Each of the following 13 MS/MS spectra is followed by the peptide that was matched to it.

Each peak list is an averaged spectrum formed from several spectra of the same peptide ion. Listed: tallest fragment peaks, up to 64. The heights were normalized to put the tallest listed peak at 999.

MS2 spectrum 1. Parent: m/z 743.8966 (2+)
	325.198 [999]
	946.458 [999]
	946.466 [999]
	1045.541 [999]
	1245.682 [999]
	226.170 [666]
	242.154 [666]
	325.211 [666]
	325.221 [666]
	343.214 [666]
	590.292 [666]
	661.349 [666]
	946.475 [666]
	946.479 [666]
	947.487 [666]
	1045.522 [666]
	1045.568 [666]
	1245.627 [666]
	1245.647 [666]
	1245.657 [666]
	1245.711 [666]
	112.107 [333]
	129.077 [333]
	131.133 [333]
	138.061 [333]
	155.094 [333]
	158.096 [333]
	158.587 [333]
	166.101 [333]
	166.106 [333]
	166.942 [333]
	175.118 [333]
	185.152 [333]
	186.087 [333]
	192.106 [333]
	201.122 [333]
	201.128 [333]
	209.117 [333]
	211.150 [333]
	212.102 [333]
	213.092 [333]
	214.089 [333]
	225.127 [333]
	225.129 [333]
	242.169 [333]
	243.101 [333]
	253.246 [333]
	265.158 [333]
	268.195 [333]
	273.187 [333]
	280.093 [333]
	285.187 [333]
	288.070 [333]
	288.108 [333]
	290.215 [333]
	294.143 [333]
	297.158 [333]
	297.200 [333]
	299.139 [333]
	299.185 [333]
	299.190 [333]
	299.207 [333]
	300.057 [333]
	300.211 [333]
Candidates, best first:
* IQTVVGDIATQGER (90%)
PTMs: none
Chemical formula: C62H107N19O23
Calculated monoisotopic mass: 1485.7787 Da
Assigned peaks: 175.118 is y1, 590.292 is y5, 661.349 is y6, 946.458 is y9, 1045.522 is y10, 1245.647 is y12, 242.154 is b2, 158.096 is y1-NH3, 225.127 is b2-NH3, 325.198 is b3-H2O

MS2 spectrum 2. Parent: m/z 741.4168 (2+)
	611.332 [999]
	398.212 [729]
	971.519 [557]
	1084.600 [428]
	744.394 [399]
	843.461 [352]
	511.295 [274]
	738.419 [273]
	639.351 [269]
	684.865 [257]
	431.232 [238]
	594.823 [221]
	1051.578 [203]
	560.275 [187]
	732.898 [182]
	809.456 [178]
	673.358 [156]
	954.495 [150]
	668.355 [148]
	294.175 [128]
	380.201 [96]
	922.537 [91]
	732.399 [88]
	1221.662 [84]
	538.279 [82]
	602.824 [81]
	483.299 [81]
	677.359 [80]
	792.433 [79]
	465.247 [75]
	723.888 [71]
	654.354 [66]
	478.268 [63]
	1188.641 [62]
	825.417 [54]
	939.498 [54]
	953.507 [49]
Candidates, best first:
* LFHLQVALEHFK (99%)
PTMs: none
Chemical formula: C72H108N18O16
Calculated monoisotopic mass: 1480.8191 Da
Assigned peaks: 294.175 is y2, 431.232 is y3, 560.275 is y4, 673.358 is y5, 744.394 is y6, 843.461 is y7, 971.519 is y8, 1084.600 is y9, 1221.662 is y10, 611.332 is y10++, 684.865 is y11++, 398.212 is b3, 511.295 is b4, 639.351 is b5, 738.419 is b6, 809.456 is b7, 922.537 is b8, 1051.578 is b9, 1188.641 is b10, 594.823 is b10++, 668.355 is b11++, 953.507 is y8-H2O, 954.495 is y8-NH3, 602.824 is y10-NH3++, 380.201 is b3-H2O, 792.433 is b7-NH3, 483.299 is a4, 732.399 is precursor-H2O++, 732.898 is precursor-NH3++, 478.268 is HLQV internal

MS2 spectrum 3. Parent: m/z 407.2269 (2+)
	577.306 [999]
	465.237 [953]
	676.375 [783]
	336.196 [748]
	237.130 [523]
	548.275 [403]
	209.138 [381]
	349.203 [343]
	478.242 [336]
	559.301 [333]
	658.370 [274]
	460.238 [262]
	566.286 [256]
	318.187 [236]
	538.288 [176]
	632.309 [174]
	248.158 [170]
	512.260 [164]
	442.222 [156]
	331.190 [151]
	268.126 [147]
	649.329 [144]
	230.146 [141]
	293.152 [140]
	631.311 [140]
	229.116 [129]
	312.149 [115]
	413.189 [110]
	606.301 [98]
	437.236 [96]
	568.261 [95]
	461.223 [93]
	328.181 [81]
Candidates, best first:
* HVVETTK (99%)
PTMs: none
Chemical formula: C35H60N10O12
Calculated monoisotopic mass: 812.4392 Da
Assigned peaks: 248.158 is y2, 349.203 is y3, 478.242 is y4, 577.306 is y5, 676.375 is y6, 237.130 is b2, 336.196 is b3, 465.237 is b4, 566.286 is b5, 230.146 is y2-H2O, 331.190 is y3-H2O, 460.238 is y4-H2O, 461.223 is y4-NH3, 559.301 is y5-H2O, 658.370 is y6-H2O, 318.187 is b3-H2O, 548.275 is b5-H2O, 649.329 is b6-H2O, 209.138 is a2, 437.236 is a4, 538.288 is a5, 229.116 is VE internal, 328.181 is VVE internal

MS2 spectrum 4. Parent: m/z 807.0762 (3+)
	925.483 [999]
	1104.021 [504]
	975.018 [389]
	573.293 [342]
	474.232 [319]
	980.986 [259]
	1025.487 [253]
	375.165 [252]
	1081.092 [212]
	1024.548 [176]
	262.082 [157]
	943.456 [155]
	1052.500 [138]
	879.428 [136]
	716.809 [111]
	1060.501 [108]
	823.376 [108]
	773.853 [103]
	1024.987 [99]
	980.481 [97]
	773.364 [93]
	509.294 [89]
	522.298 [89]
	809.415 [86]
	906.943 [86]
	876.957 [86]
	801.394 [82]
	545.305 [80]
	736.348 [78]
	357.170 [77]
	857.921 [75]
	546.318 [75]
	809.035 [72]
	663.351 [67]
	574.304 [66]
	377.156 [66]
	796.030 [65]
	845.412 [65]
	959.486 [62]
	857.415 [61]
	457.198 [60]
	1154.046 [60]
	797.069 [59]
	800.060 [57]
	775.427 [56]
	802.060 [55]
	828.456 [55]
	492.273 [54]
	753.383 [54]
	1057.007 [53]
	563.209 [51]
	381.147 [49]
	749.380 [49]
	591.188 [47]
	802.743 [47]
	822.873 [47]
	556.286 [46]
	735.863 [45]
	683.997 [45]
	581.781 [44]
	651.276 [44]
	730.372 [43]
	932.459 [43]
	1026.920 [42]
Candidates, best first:
* IVSAYQLVLDQHFDEDTALNK (99%)
PTMs: none
Chemical formula: C108H167N27O36
Calculated monoisotopic mass: 2418.2067 Da
Assigned peaks: 546.318 is y5, 716.809 is y12++, 773.364 is y13++, 879.428 is y15++, 943.456 is y16++, 1024.987 is y17++, 1060.501 is y18++, 1104.021 is y19++, 736.348 is y19+++, 775.427 is b7, 749.380 is b13-NH3++, 801.394 is precursor-NH3+++, 357.170 is LDQ internal, 381.147 is DQH internal, 773.853 is y13++ iso1

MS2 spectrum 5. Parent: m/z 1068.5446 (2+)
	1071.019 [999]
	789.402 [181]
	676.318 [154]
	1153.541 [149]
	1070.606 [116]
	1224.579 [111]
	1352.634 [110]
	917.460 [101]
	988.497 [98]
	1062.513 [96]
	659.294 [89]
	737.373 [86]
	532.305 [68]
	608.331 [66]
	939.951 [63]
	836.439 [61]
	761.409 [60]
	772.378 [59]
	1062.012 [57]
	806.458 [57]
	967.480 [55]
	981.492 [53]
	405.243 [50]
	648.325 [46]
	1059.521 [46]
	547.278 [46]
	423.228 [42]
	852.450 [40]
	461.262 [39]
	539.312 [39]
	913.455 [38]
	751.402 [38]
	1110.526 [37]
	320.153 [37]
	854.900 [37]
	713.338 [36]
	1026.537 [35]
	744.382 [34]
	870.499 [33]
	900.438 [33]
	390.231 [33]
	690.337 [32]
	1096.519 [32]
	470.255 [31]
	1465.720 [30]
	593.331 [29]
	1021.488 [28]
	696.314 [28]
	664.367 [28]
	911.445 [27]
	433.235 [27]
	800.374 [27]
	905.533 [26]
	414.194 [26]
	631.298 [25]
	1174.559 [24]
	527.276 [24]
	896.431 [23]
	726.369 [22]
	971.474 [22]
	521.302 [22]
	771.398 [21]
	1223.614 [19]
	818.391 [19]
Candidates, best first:
* IQDLNESLLEETSAAVTFR (90%)
PTMs: none
Chemical formula: C92H150N24O34
Calculated monoisotopic mass: 2135.0746 Da
Assigned peaks: 423.228 is y3, 593.331 is y5, 664.367 is y6, 751.402 is y7, 852.450 is y8, 981.492 is y9, 1110.526 is y10, 1223.614 is y11, 470.255 is b4, 713.338 is b6, 800.374 is b7, 913.455 is b8, 1026.537 is b9, 696.314 is b6-NH3, 896.431 is b8-NH3, 772.378 is a7, 1059.521 is precursor-H2O++

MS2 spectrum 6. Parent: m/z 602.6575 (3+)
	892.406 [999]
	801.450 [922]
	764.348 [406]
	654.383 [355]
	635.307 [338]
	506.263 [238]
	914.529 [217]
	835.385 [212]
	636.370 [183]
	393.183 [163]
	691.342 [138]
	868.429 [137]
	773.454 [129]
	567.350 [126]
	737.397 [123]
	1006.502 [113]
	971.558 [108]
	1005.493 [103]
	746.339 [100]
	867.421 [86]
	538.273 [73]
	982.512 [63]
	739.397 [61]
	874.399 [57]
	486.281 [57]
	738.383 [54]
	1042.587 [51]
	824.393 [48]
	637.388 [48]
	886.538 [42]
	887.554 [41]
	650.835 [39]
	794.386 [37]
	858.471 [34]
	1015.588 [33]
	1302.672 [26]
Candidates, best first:
* IRPSLSFIGAEEIMSR (99%)
PTMs: none
Chemical formula: C79H132N22O24S
Calculated monoisotopic mass: 1804.9506 Da
Assigned peaks: 393.183 is y3, 506.263 is y4, 635.307 is y5, 764.348 is y6, 835.385 is y7, 892.406 is y8, 1005.493 is y9, 567.350 is b5, 654.383 is b6, 801.450 is b7, 914.529 is b8, 971.558 is b9, 486.281 is b9++, 1042.587 is b10, 650.835 is b12++, 746.339 is y6-H2O, 874.399 is y8-H2O, 636.370 is b6-H2O, 773.454 is a7, 886.538 is a8, 887.554 is a8 iso1, 1006.502 is y9 iso1

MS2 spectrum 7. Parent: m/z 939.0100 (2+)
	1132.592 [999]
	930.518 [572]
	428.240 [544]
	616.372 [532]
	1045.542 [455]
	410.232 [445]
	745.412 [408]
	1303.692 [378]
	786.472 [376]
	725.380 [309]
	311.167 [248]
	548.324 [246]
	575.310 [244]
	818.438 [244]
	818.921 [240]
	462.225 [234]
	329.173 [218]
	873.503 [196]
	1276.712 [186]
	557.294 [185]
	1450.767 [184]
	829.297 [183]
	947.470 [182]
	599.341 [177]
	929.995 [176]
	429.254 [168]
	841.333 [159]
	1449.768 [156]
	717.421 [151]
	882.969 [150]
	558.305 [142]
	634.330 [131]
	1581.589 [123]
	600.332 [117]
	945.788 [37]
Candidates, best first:
* IQSVFGLSDGSGLAVTVAR (99%)
PTMs: none
Chemical formula: C82H137N23O27
Calculated monoisotopic mass: 1876.0054 Da
Assigned peaks: 616.372 is y6, 786.472 is y8, 873.503 is y9, 930.518 is y10, 1045.542 is y11, 1132.592 is y12, 1449.768 is y15, 725.380 is y15++, 818.438 is y17++, 329.173 is b3, 428.240 is b4, 575.310 is b5, 745.412 is b7, 947.470 is b9, 429.254 is y4-NH3, 599.341 is y6-NH3, 311.167 is b3-H2O, 410.232 is b4-H2O, 557.294 is b5-H2O, 717.421 is a7, 929.995 is precursor-H2O++, 462.225 is QSVF internal, 558.305 is b5-H2O iso1, 1450.767 is y15 iso1

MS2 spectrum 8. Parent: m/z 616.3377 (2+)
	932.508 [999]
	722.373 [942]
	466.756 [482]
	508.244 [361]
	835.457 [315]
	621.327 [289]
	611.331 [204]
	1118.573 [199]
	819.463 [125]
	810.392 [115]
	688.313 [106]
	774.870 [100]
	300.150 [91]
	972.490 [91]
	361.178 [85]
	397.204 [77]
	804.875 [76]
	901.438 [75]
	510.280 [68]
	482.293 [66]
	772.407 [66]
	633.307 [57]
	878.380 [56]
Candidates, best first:
* LGEPITLFGER (99%)
PTMs: none
Chemical formula: C56H90N14O17
Calculated monoisotopic mass: 1230.6608 Da
Assigned peaks: 361.178 is y3, 508.244 is y4, 621.327 is y5, 722.373 is y6, 835.457 is y7, 932.508 is y8, 466.756 is y8++, 1118.573 is y10, 300.150 is b3, 397.204 is b4, 510.280 is b5, 611.331 is b6, 482.293 is a5

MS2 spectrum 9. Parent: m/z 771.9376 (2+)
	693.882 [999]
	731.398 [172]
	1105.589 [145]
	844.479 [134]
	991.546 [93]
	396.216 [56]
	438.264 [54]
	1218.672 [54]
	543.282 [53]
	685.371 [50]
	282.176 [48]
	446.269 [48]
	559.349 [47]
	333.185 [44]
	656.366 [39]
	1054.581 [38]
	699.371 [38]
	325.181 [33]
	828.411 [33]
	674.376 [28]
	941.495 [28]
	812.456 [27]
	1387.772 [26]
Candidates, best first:
* GVPALNFLGDILWK (99%)
PTMs: none
Chemical formula: C75H115N17O18
Calculated monoisotopic mass: 1541.8606 Da
Assigned peaks: 333.185 is y2, 446.269 is y3, 559.349 is y4, 674.376 is y5, 731.398 is y6, 844.479 is y7, 991.546 is y8, 1105.589 is y9, 1218.672 is y10, 693.882 is y12++, 325.181 is b4, 438.264 is b5, 699.371 is b7, 812.456 is b8, 656.366 is y5-H2O, 685.371 is y12-NH3++, 282.176 is PAL internal, 396.216 is PALN internal, 543.282 is PALNF internal

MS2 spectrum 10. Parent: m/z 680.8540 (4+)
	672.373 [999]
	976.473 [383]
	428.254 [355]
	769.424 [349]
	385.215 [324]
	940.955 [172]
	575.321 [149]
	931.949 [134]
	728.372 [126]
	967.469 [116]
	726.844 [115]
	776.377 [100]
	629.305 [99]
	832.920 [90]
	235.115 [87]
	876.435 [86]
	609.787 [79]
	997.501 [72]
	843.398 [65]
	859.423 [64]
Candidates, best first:
* HPHISGVN[+0.9840]FDLPHVISEAPPFPGVR (99%)
PTMs: deamidation on N8
Chemical formula: C126H186N34O34
Calculated monoisotopic mass: 2719.3871 Da
From protein: Caffeic acid 3-O-methyltransferase (COMT, Q06509)
Assigned peaks: 428.254 is y4, 575.321 is y5, 672.373 is y6, 769.424 is y7, 385.215 is y7++, 235.115 is b2, 629.305 is b6, 728.372 is b7, 843.398 is b8, 609.787 is b11++, 726.844 is b13++, 776.377 is b14++, 832.920 is b15++, 876.435 is b16++, 940.955 is b17++, 976.473 is b18++, 931.949 is b17-H2O++, 967.469 is b18-H2O++

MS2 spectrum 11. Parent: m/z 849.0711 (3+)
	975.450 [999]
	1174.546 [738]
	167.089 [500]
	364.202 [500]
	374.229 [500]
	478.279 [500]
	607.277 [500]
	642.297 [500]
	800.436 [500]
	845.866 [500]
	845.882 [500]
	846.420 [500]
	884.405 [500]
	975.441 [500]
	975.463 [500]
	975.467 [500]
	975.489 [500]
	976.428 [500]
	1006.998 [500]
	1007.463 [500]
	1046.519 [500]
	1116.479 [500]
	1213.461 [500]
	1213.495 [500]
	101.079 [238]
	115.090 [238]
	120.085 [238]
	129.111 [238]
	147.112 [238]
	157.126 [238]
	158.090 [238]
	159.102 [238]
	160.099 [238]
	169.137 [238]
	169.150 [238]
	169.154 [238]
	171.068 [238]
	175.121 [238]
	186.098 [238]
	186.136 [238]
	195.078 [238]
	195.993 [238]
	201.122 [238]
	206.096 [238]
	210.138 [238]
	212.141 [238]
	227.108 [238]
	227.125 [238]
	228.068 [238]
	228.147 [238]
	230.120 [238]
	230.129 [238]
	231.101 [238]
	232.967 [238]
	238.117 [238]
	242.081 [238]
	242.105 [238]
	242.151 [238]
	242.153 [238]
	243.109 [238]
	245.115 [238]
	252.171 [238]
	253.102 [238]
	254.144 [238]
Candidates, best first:
* KPSEEANQVLQM[+15.9949]QAWQEEVER (90%)
PTMs: oxidation on M12
Chemical formula: C107H169N31O39S
Calculated monoisotopic mass: 2544.1915 Da
Assigned peaks: 175.121 is y1, 975.450 is y7, 1174.546 is y9, 642.297 is b6, 884.405 is b8, 1007.463 is b17++, 158.090 is y1-NH3, 129.111 is imm(R)

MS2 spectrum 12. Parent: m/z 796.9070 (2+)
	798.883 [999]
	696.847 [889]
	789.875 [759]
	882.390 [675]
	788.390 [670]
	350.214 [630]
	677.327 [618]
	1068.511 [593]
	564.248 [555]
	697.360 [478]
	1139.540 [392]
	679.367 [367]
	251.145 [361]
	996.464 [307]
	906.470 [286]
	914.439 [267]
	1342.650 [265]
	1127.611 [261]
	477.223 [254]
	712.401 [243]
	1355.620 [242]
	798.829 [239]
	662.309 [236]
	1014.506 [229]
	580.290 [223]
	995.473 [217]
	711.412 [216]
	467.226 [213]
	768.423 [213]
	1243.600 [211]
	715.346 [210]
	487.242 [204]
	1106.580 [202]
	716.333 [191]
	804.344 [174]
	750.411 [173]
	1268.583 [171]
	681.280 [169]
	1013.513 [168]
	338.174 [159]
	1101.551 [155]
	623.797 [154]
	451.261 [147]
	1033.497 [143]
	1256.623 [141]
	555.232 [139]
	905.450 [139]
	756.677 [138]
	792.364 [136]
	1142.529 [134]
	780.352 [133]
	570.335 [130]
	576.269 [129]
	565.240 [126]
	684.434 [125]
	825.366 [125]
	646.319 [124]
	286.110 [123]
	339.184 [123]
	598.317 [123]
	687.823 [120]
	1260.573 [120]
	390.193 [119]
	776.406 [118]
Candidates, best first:
* HLVTFLGYSQQDGK (99%)
PTMs: none
Chemical formula: C72H109N19O22
Calculated monoisotopic mass: 1591.7995 Da
Assigned peaks: 662.309 is y6, 825.366 is y7, 882.390 is y8, 995.473 is y9, 1142.529 is y10, 1243.600 is y11, 1342.650 is y12, 251.145 is b2, 350.214 is b3, 451.261 is b4, 598.317 is b5, 711.412 is b6, 768.423 is b7, 750.411 is b7-H2O, 1256.623 is b11-H2O, 715.346 is b13-NH3++, 570.335 is a5, 788.390 is precursor-NH3++

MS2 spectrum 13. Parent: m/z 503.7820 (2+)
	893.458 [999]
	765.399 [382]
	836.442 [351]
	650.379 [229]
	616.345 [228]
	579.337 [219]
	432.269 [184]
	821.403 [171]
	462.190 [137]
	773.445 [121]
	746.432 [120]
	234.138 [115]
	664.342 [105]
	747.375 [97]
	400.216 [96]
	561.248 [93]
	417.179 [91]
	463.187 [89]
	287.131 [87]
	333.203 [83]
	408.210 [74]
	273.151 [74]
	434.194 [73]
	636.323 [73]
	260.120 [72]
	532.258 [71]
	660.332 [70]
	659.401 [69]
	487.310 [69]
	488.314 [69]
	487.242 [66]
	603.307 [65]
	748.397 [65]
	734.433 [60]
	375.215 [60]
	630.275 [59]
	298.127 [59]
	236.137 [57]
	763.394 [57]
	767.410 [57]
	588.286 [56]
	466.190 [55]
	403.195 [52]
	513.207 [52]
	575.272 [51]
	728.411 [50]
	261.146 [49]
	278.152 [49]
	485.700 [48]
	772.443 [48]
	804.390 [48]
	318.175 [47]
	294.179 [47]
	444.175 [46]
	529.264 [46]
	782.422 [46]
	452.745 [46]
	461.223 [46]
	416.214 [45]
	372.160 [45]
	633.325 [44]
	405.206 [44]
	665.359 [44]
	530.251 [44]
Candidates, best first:
* LGADAFVVSK (99%)
PTMs: none
Chemical formula: C46H75N11O14
Calculated monoisotopic mass: 1005.5495 Da
Assigned peaks: 234.138 is y2, 333.203 is y3, 432.269 is y4, 579.337 is y5, 650.379 is y6, 765.399 is y7, 836.442 is y8, 893.458 is y9, 575.272 is b6, 633.325 is y6-NH3, 747.375 is y7-H2O, 748.397 is y7-NH3, 318.175 is AFV internal

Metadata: Source species: Zea mays. Method used for fragmentation: CID.